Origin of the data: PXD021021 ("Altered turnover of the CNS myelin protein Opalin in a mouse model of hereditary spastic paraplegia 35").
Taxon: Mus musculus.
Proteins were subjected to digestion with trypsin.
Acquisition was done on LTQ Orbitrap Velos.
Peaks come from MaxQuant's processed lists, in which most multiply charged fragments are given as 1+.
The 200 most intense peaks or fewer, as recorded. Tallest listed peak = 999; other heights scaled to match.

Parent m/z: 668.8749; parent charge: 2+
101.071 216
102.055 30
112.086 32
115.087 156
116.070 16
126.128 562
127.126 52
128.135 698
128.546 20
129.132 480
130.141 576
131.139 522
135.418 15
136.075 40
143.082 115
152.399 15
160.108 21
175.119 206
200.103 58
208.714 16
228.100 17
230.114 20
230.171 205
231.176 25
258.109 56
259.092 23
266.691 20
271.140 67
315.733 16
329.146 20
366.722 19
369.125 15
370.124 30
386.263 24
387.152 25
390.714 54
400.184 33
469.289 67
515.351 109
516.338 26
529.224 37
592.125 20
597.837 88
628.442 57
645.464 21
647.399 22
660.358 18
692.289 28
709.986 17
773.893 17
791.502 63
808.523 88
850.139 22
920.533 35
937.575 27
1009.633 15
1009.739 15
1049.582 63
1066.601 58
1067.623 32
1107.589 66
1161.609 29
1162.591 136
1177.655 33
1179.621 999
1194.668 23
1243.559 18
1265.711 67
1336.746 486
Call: AAQEEYIK[TMT6plex]R
How sure: very strong
Other contenders: none found
PTMs: a TMT 6/10/11-plex tag on K8
Elemental formula: C56[13C]4H98N15[15N]O18
Monoisotopic mass: 1335.7350 Da
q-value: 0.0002
Observed mass: 1335.735 Da
Ion assignments:
tag reporter: 128.135
tag reporter: 130.141
tag reporter: 126.128
tag reporter: 131.139
precursor: 1336.746
tag reporter: 129.132
immonium Q: 101.071
y1: 175.119
intact tag: 230.171
a2: 115.087
b2: 143.082
y2-NH3: 515.351
y7++: 597.837
y4: 808.523
b3: 271.140
y5++: 469.289
y8: 1265.711
y6-NH3: 1049.582
y4-NH3: 791.502
y6: 1066.601
y3-NH3: 628.442
tag reporter: 127.126
immonium Y: 136.075
b5: 529.224
y5-NH3: 920.533
y7-NH3: 1177.655
b4: 400.184
immonium R-NH3: 112.086
immonium E: 102.055
b6: 692.289
y5: 937.575
intact tag iso1: 231.176
int(QEE): 387.152
y7: 1194.668
y3: 645.464
int(AQE): 329.146
precursor-NH3++: 660.358